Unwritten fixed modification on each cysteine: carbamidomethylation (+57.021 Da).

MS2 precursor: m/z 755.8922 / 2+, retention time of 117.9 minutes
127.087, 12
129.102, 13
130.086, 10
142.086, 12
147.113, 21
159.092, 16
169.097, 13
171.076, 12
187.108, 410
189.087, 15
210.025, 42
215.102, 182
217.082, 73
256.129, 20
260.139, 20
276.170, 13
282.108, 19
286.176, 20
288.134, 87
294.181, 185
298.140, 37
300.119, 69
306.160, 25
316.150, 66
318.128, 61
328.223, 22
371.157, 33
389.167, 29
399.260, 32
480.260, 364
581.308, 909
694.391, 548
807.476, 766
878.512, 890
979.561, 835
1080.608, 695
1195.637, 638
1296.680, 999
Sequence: DVTDTTALITWFK 99%
PTMs: none
Chemical formula: C70H107N15O22
Intensity explained: 98%
From protein: Tenascin (TNC, P24821)
Protein positions: 813-825
Organism: Homo sapiens
Neutral mass: 1509.770 Da
Order not fixed by the main ion series: D1-V2
Peaks accounted for:
127.087, 12 unknown
129.102, 13 y1-H2O
130.086, 10 y1-NH3
142.086, 12 unknown
147.113, 21 y1
159.092, 16 imm(W)
169.097, 13 unknown
171.076, 12 unknown
187.108, 410 a2
189.087, 15 int. TD-CO
210.025, 42 unknown
215.102, 182 b2
217.082, 73 int. TD
256.129, 20 unknown
260.139, 20 int. TW-CO
276.170, 13 y2-H2O
282.108, 19 unknown
286.176, 20 int. TAL
288.134, 87 int. TW
294.181, 185 y2
298.140, 37 b3-H2O
300.119, 69 int. TDT-H2O
306.160, 25 unknown
316.150, 66 b3
318.128, 61 int. TDT
328.223, 22 int. LIT
371.157, 33 unknown
389.167, 29 int. DTTA
399.260, 32 int. TALI
480.260, 364 y3
581.308, 909 y4
694.391, 548 y5
807.476, 766 y6
878.512, 890 y7
979.561, 835 y8
1080.608, 695 y9
1195.637, 638 y10
1296.680, 999 y11

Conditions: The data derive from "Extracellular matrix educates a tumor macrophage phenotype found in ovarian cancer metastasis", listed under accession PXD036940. The specimen is from Homo sapiens. Conditions of this sample: clinical group: ovarian cancer metastasis; extract: ECM enrichment, urea solubilization, trypsin digest. Digested with trypsin. The peptides were measured on Q Exactive.